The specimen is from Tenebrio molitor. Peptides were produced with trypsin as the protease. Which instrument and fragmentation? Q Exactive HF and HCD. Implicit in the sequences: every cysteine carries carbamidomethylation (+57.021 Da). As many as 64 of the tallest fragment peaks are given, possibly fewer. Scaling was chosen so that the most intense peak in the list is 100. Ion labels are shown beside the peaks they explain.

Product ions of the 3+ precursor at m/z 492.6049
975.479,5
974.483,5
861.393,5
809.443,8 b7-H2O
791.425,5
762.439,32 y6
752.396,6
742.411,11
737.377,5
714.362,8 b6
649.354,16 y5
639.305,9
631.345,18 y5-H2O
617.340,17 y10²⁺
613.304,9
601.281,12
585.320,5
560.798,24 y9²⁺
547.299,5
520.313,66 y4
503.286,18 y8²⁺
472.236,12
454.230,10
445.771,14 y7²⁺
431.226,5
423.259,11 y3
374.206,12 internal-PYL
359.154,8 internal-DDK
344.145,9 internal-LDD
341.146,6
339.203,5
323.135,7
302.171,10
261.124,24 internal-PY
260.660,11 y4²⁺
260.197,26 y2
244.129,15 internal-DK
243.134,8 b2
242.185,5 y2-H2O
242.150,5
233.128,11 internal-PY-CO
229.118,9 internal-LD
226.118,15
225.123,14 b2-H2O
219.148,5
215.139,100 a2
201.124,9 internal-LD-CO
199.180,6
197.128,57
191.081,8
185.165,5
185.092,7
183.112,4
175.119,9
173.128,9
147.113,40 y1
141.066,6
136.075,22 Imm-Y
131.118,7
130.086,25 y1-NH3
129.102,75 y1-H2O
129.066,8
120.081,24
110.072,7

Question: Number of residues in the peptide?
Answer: 12 residues.

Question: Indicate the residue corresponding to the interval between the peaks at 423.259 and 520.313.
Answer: It works out to 97.054, which fits proline (P) (residue mass 97.053).

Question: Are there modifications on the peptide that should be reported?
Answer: Modified: yes (deamidation on Q1).

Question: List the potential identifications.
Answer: Q(+0.98)LLDDKLEPYLK, 98%

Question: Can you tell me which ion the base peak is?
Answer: mz=215.139; ion=a2; description=the first 2 residues (QL), charge 1+, minus CO